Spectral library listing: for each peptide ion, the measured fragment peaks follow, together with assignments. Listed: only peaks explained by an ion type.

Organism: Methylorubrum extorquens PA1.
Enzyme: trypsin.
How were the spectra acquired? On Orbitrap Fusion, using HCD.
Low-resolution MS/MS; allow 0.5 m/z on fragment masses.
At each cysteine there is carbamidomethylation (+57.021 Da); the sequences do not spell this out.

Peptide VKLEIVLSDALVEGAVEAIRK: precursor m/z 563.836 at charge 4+
129.15(241) y1-H2O
341.35(382) b3
470.37(318) b4
536.60(751) y10++
593.24(804) y11++
628.65(548) y12++
682.68(469) b6
729.68(999) y14++
786.61(513) y7
972.60(755) y9
Assignment confidence: 0.99

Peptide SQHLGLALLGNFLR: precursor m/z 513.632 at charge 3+
157.16(30) y1-H2O
175.13(122) y1
288.29(46) y2
335.22(25) b3-H2O
410.74(50) b8++
435.28(58) y3
436.22(21) y3 isotope
466.24(74) b4
523.39(39) b5
549.35(186) y4
550.37(39) y4 isotope
589.34(72) y5-NH3
606.39(999) y5
607.32(195) y5 isotope
636.38(114) b6
637.45(21) b6 isotope
689.42(62) b7-H2O
702.46(26) y6-NH3
707.43(395) b7
708.43(101) b7 isotope
719.48(336) y6
720.58(84) y6 isotope
820.56(260) b8
821.49(88) b8 isotope
832.57(56) y7
833.53(30) y7 isotope
Assignment confidence: 0.99